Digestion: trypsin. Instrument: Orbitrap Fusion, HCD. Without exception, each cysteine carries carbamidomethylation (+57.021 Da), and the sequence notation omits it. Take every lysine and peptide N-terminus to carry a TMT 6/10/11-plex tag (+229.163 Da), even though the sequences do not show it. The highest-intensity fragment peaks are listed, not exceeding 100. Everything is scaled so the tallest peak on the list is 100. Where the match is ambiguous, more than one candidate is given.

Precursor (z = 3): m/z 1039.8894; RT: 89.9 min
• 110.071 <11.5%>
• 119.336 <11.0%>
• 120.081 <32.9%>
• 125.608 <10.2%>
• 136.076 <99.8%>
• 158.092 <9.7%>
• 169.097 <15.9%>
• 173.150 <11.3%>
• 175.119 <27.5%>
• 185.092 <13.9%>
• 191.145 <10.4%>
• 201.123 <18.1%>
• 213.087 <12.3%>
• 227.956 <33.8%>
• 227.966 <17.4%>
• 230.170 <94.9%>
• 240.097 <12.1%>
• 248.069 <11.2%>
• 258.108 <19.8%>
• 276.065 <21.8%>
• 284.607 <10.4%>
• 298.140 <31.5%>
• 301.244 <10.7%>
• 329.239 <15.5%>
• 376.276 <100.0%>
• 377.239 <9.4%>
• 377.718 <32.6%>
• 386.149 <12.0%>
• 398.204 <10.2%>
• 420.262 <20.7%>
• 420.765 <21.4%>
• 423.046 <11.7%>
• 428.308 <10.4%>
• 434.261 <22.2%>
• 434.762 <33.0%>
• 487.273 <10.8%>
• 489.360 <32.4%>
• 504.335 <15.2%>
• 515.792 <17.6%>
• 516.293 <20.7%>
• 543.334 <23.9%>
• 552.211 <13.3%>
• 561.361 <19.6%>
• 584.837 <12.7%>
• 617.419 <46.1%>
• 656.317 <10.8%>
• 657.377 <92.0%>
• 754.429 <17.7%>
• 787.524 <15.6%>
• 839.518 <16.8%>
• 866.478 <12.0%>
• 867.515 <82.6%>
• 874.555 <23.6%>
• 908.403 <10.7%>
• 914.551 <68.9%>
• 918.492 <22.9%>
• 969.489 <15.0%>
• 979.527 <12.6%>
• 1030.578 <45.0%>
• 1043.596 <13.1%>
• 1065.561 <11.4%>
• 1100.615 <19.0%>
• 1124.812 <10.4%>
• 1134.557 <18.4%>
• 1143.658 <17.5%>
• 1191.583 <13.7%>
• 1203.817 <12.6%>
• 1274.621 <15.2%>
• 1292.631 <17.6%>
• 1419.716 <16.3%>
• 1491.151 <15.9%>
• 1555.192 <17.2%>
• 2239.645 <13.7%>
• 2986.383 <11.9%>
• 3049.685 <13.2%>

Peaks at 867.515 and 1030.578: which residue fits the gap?
They sit 163.063 apart, and that matches tyrosine (Y) (residue mass 163.063).

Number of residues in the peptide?
25 amino acid residues.

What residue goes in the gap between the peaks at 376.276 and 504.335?
The gap is 128.059, which matches glutamine (Q), residue mass 128.059.

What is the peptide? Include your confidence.
VVDNPIYLCDLGASLSAGEPAELQK, probability 0.99

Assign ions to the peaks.
136.076,Imm-Y
230.170,whole tag
240.097,AGE-H2O internal
258.108,AGE internal
298.140,EPA internal
301.244,a1
329.239,b1
376.276,y1
428.308,b2
504.335,y2
543.334,b3
552.211,YLCD internal
617.419,y3
657.377,b4
754.429,b5
839.518,a6
867.515,b6
914.551,y6
1030.578,b7
1043.596,y7
1100.615,y8
1143.658,b8

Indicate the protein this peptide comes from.
Lon protease homolog, mitochondrial (Lon, Q7KUT2), residues 365 to 389.